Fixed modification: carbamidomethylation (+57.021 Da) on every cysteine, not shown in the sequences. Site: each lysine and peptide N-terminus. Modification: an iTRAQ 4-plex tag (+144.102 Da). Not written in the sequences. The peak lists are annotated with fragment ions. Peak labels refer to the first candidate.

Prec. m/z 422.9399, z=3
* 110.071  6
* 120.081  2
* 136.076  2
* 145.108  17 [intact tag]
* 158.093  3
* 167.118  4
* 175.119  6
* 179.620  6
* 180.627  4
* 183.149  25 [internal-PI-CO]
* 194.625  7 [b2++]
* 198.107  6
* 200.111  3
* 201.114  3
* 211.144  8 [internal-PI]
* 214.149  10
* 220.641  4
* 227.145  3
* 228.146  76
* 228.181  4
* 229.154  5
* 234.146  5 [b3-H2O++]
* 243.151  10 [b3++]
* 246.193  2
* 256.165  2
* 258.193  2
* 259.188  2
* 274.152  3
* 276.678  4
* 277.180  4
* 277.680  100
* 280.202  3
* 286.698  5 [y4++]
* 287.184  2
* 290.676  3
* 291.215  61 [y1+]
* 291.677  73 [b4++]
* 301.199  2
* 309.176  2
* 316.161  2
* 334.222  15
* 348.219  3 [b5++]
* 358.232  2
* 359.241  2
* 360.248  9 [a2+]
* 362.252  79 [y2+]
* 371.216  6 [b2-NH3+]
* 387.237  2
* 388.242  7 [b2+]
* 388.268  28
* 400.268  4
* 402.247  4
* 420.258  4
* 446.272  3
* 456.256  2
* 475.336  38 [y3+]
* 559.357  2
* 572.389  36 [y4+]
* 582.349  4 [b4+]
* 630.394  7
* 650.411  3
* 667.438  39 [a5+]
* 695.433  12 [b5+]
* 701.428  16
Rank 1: RSPPIPLAK (very likely)
Theoretical neutral mass: 1265.8063 Da; Matched intensity: 54%; Species: Mus musculus; Observed mass: 1265.798 Da; Residues whose order the peaks leave open: R1-S2

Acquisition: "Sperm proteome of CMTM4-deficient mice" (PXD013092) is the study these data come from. Species of origin: Mus musculus. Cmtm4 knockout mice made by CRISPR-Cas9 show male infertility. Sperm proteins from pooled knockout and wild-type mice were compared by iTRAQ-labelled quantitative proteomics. Pooled sperm proteins reduced with DTT, alkylated with iodoacetamide, trypsin digested overnight, iTRAQ labelled; analysed on a Q Exactive. Recorded for this sample: material: sperm; itraq mix: Cmtm4 knockout and wild type. Enzymatic digestion was performed using trypsin. For these measurements the instrument was Q Exactive.